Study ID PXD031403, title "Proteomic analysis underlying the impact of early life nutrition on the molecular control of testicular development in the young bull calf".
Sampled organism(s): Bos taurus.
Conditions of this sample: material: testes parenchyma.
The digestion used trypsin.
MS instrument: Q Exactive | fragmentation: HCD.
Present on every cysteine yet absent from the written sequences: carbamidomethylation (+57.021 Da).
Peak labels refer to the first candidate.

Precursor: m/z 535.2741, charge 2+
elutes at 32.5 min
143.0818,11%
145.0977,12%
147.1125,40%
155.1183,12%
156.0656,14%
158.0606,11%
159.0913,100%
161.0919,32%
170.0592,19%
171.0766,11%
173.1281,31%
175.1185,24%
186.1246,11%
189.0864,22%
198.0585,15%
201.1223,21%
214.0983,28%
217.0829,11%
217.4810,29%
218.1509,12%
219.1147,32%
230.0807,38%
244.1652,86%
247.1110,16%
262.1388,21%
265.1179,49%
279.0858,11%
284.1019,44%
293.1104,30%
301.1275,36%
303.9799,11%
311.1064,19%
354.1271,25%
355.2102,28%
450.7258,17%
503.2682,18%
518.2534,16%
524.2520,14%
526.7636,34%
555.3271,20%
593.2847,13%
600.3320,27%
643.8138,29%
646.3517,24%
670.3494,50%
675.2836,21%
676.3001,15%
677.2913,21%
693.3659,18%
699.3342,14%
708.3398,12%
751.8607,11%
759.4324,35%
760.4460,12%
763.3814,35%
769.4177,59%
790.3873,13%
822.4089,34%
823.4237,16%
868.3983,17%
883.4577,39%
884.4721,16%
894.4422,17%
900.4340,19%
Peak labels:
147.1125	y1 +K
218.1509	y2 +A
355.2102	y3 +H
555.3271	y5 +TV
670.3494	y6 +D
769.4177	y7 +V
883.4577	y8 +N
301.1275	b2 +WN
201.1223	y2-NH3
284.1019	b2-NH3
526.7636	precursor-NH3^2
159.0913	immonium W
Proposed peptides:
- WNVDTVHAK (confident, 99%)
Calculated mass: 1068.5352 Da; Precursor error: -1.5 ppm; Matched intensity: 30%; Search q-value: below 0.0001; Protein match: Parvin alpha (PARVA, A0AAA9T4W6); Location: 260-268; Taxon: Bos taurus; Residues the ladder does not order: T5-V6